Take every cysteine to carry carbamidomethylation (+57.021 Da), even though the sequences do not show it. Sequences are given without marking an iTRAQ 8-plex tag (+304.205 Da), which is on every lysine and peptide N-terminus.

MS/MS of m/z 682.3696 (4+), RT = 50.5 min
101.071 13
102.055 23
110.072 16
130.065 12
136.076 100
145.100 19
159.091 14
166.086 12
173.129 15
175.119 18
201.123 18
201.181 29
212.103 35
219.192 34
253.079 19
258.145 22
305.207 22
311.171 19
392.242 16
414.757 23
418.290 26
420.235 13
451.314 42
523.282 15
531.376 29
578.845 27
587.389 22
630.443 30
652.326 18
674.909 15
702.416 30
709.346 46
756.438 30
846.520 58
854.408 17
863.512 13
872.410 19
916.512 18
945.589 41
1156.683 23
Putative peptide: SMEGYETLYKDVDVVTIR [99%]
Chemical formula: C107[13C]14H196N28[15N]2O38S
Calculated monoisotopic mass: 2725.4458 Da
Cleavages seen: 12 of 17
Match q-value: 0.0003
Ions assigned: immonium E at 102.06; immonium Y at 136.08; y1 at 175.12; b1 at 392.24; b2 at 523.28; y5 at 587.39; b3 at 652.33; y9^2 at 674.91; y6 at 702.42; b4 at 709.35; y10^2 at 756.44; b5-H2O at 854.41; y12^2 at 863.51; b5 at 872.41; y8 at 916.51

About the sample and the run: Material from Penaeus vannamei was analysed. Conditions of this sample: material: hepatopancreas; treatment: white spot syndrome virus infection; time: 12 h post infection. The digest was prepared with trypsin. The experiment used Q Exactive HF as its mass spectrometer.